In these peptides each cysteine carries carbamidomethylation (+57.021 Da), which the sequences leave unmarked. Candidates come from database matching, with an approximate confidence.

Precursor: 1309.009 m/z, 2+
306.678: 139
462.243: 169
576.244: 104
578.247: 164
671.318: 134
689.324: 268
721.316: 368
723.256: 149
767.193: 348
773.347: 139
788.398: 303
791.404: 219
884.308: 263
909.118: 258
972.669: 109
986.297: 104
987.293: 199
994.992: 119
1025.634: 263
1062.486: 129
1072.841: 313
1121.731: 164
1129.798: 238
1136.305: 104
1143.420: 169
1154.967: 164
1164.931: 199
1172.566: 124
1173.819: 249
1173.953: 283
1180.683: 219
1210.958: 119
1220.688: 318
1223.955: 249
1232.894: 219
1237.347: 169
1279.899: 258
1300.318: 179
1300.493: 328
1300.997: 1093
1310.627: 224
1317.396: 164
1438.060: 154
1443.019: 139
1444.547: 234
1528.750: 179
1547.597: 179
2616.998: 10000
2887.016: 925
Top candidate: CISQSLVCNGEEDCEDGSDEWK
ID confidence: highly likely, 90%
Modifications: only the fixed ones
Molecular formula: C103H157N29O45S3
Backbone bonds with an ion: 6 of 21
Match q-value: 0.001
Protein match: Complement component C7 (c7a, A0A6P6P9D4)
Neutral mass: 2616.003 Da
Identified fragments: 462.243 (y3); 576.244 (b5); 671.318 (b6-H2O); 689.324 (b6); 721.316 (y6); 788.398 (b7); 1062.486 (b9); 1300.493 (precursor-NH3²⁺)

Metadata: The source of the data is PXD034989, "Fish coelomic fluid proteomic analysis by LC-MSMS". Digestion: trypsin. Acquired on timsTOF Pro.